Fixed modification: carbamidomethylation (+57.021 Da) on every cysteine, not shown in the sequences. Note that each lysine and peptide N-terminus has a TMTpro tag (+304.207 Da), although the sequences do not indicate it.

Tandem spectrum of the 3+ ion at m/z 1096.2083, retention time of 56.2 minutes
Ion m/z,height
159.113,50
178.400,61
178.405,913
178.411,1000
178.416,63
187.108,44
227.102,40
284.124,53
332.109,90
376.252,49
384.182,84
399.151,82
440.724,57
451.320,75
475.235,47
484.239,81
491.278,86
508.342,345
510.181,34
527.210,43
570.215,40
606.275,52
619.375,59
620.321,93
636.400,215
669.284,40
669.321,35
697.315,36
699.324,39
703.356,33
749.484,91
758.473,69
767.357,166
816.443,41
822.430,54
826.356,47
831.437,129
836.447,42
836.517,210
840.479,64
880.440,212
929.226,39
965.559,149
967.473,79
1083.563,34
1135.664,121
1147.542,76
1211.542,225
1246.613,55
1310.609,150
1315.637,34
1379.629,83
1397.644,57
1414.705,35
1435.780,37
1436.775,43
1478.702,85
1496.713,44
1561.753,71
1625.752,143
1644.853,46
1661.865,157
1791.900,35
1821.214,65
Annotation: y1 +K (451.320); y2 +G (508.342); y3 +Q (636.400); y4 +L (749.484); y5 +S (836.517); y6 +E (965.559); y8 +GL (1135.664); y11 +GDQ (1435.780); y13 +PE (1661.865); y13^2 (831.437); b1 +A (376.252); b2 +D (491.278); b3 +E (620.321); b4 +M(ox) (767.357); b5 +L (880.440); b6 +S (967.473); b8 +ED (1211.542); b9 +V (1310.609); b10 +S (1397.644); b11 +V (1496.713); b12 +E (1625.752); y3-NH3 (619.375); y13-NH3 (1644.853); y13-H2O^2 (822.430); b4-CH4SO (703.356); b5-CH4SO (816.443); b8-CH4SO (1147.542); b9-CH4SO (1246.613); b10-H2O (1379.629); b11-H2O (1478.702); b12-CH4SO (1561.753); VS-CO internal (159.113); VS internal (187.108); EP internal (227.102); PEG internal (284.124); SED internal (332.109); PEGD internal (399.151); PEGDQ internal (527.210); y11 iso1 (1436.775)
Suggested sequence: ADEM(ox)LSEDVSVEPEGDQGLESLQGK (near certain, 99%)
PTMs: oxidation on M4
Formula: C125[13C]14H226N30[15N]4O54S
Calculated monoisotopic mass: 3285.6055 Da
Intensity explained: 56%
Backbone bonds with an ion: 19 of 24
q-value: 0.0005
Measured neutral mass: 3285.603 Da
Order taken from the database: E7-D8, P13-E14, G15-Q17, G18-L19

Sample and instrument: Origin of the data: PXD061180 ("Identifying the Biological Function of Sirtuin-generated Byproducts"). Organism of origin: Homo sapiens. Sample conditions: strain: HCT116; material: cell lysate; extract: soluble fraction after 48-58 °C heat gradient; multiplexed treatments: water control, O-acetyl-ADP-ribose, ADP-ribose, nicotinamide, NAD, AMP (1 mM each). Proteins were digested with trypsin. Which instrument and fragmentation? Orbitrap Fusion Lumos and HCD.